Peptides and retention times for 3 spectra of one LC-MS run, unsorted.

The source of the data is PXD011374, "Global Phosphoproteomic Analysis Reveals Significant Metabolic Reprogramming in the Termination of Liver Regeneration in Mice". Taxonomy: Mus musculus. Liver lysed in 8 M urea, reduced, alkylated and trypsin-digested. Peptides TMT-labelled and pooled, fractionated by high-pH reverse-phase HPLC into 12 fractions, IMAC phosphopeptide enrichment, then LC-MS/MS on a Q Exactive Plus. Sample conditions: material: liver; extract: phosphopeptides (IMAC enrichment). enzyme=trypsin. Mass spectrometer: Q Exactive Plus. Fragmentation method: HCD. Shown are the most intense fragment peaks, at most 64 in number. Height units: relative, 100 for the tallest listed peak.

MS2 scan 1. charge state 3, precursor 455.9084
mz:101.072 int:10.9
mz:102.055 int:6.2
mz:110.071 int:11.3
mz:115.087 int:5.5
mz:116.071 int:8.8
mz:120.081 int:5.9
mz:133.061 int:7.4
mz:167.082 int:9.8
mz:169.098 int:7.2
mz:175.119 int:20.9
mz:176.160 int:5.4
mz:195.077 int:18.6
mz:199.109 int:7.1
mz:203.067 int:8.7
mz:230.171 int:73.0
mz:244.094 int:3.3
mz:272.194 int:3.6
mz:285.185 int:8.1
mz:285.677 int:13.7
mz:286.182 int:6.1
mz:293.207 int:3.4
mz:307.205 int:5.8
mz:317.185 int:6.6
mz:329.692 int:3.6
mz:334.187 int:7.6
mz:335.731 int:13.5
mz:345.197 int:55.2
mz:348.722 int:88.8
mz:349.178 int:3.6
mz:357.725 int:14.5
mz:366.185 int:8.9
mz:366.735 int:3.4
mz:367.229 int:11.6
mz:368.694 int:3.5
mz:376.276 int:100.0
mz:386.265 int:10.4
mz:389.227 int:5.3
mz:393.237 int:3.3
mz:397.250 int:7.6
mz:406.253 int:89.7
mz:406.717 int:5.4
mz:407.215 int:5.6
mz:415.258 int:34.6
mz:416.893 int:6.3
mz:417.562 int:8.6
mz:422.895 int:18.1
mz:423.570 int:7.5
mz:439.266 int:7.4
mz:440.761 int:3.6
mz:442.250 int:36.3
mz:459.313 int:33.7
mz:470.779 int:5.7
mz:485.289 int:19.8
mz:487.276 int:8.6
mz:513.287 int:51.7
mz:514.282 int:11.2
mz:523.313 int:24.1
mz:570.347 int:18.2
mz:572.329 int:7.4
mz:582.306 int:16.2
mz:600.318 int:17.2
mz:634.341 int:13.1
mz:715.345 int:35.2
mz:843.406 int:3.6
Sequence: (+229.16)-DPASDQM(+15.99)K(+229.16), confident
Explained peaks: 376.276 = y(1) | 523.313 = y(2) | 345.197 = b(1) | 442.250 = b(2) | 513.287 = b(3) | 600.318 = b(4) | 715.345 = b(5) | 843.406 = b(6) | 459.313 = y(2)-CH4SO | 634.341 = y(3)-NH3 | 582.306 = b(4)-H2O | 485.289 = a(3) | 572.329 = a(4) | 101.072 = immonium Q | 230.171 = intact tag
Eluted at 26.6 min

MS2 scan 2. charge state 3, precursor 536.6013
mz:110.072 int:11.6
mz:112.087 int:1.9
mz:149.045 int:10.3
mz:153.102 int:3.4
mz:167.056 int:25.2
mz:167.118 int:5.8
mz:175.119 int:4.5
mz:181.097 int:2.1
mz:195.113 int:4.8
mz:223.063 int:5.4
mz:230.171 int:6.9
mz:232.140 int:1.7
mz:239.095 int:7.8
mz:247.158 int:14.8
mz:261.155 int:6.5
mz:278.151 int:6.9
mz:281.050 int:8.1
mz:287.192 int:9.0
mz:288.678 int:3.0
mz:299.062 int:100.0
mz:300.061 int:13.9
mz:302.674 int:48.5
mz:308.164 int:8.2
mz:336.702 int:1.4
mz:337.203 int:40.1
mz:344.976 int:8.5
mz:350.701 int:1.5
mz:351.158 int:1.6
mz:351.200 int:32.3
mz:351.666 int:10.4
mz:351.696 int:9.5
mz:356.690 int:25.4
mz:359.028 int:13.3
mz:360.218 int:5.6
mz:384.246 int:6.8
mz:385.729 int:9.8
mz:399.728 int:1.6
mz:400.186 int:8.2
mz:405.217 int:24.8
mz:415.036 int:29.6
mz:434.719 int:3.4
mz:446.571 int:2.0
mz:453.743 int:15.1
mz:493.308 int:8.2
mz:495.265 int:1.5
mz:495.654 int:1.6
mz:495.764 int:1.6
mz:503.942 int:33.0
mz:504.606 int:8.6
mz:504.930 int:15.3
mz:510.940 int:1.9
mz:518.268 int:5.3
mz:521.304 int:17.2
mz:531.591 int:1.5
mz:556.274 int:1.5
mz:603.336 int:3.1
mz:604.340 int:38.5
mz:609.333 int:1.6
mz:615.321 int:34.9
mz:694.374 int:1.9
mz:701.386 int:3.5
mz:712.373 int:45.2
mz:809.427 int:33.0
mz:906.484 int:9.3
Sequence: (+229.16)-GPHT(+79.97)PPPPGAAGSR, confident
Explained peaks: 175.119 = y(1) | 518.268 = y(6) | 615.321 = y(7) | 308.164 = y(7)++ | 712.373 = y(8) | 356.690 = y(8)++ | 809.427 = y(9) | 405.217 = y(9)++ | 906.484 = y(10) | 453.743 = y(10)++ | 287.192 = b(1) | 384.246 = b(2) | 521.304 = b(3) | 261.155 = b(3)++ | 351.666 = b(4)++ | 400.186 = b(5)++ | 495.265 = y(11)-H3PO4++ | 604.340 = b(4)-H3PO4 | 302.674 = b(4)-H3PO4++ | 351.200 = b(5)-H3PO4++ | 399.728 = b(6)-H3PO4++ | 493.308 = a(3) | 503.942 = precursor-H3PO4+++ | 167.118 = PP-CO internal | 195.113 = PP internal | 110.072 = immonium H | 112.087 = immonium R-NH3 | 230.171 = intact tag | 495.764 = y(11)-H3PO4++ 13C
Eluted at 23.6 min

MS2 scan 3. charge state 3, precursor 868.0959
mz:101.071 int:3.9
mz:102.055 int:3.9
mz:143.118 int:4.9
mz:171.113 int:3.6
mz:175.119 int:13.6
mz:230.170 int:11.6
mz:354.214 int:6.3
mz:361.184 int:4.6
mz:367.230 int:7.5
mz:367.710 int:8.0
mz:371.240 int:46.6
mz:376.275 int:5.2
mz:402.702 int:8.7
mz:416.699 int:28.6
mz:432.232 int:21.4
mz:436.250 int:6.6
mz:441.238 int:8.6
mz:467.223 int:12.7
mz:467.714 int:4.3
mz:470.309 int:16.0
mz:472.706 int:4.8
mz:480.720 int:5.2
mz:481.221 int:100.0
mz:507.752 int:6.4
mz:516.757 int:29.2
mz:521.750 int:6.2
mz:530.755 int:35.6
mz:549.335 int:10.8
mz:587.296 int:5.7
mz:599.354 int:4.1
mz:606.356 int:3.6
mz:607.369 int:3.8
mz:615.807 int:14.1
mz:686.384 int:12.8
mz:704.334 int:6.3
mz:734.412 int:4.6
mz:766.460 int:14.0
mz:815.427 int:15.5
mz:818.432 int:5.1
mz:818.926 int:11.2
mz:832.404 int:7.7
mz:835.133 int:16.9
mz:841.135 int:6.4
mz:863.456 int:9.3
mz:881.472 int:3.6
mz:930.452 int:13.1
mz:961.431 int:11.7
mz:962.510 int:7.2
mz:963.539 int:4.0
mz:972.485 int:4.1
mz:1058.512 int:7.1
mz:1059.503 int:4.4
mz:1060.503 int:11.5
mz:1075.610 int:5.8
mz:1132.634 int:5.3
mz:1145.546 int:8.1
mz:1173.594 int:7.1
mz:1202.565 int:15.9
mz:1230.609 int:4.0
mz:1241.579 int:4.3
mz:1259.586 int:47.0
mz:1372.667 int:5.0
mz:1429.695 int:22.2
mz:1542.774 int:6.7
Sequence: (+229.16)-HS(+79.97)LGQEVIGIGGSQDESEVPVR, confident
Explained peaks: 175.119 = y(1) | 371.240 = y(3) | 470.309 = y(4) | 599.354 = y(5) | 686.384 = y(6) | 815.427 = y(7) | 930.452 = y(8) | 1058.512 = y(9) | 1145.546 = y(10) | 1202.565 = y(11) | 1259.586 = y(12) | 1372.667 = y(13) | 1429.695 = y(14) | 1542.774 = y(15) | 367.230 = b(1) | 704.334 = b(4) | 416.699 = b(5)++ | 961.431 = b(6) | 481.221 = b(6)++ | 1060.503 = b(7) | 530.755 = b(7)++ | 1173.594 = b(8) | 587.296 = b(8)++ | 1230.609 = b(9) | 615.807 = b(9)++ | 354.214 = y(3)-NH3 | 1241.579 = y(12)-H2O | 436.250 = b(2)-H3PO4 | 549.335 = b(3)-H3PO4 | 606.356 = b(4)-H3PO4 | 734.412 = b(5)-H3PO4 | 367.710 = b(5)-H3PO4++ | 863.456 = b(6)-H3PO4 | 432.232 = b(6)-H3PO4++ | 472.706 = b(6)-NH3++ | 521.750 = b(7)-H2O++ | 1075.610 = b(8)-H3PO4 | 1132.634 = b(9)-H3PO4 | 143.118 = LG-CO internal | 171.113 = LG internal | 101.071 = immonium Q | 102.055 = immonium E | 230.170 = intact tag
Eluted at 47.8 min